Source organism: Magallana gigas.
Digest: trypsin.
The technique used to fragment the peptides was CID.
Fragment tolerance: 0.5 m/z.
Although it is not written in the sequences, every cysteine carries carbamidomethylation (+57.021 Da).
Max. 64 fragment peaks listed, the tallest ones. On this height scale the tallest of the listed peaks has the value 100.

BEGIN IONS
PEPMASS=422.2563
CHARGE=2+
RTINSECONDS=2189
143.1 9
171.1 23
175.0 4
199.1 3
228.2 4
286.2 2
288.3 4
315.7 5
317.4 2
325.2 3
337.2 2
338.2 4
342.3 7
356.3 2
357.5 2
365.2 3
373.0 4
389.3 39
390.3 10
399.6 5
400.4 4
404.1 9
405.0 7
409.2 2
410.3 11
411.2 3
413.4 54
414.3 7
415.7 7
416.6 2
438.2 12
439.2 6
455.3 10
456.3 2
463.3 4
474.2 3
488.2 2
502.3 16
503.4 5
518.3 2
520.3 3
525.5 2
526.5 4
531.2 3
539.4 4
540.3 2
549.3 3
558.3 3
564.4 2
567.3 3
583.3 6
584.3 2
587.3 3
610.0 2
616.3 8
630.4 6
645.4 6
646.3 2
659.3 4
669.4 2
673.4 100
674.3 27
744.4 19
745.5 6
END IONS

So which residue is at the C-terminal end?
The residue is arginine (R).

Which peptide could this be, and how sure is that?
  VAGNITLR, 99%

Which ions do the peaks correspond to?
143.1 a2; 171.1 b2; 175.0 y1; 288.3 y2; 325.2 b4-NH3; 342.3 b4; 389.3 y3; 390.3 y3 M+1; 413.4 parent-H2O++; 438.2 b5-NH3; 455.3 b5; 456.3 b5 M+1; 502.3 y4; 503.4 y4 M+1; 616.3 y5; 669.4 b7; 673.4 y6; 674.3 y6 M+1; 744.4 y7; 745.5 y7 M+1

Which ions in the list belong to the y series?
y1, y2, y3, y4, y5, y6 and y7.

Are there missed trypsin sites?
None present.

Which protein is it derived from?
Multidrug resistance protein 1 (A0A8W8MIK6), residues 471 to 478 (not unique: other genes encoding it, 1).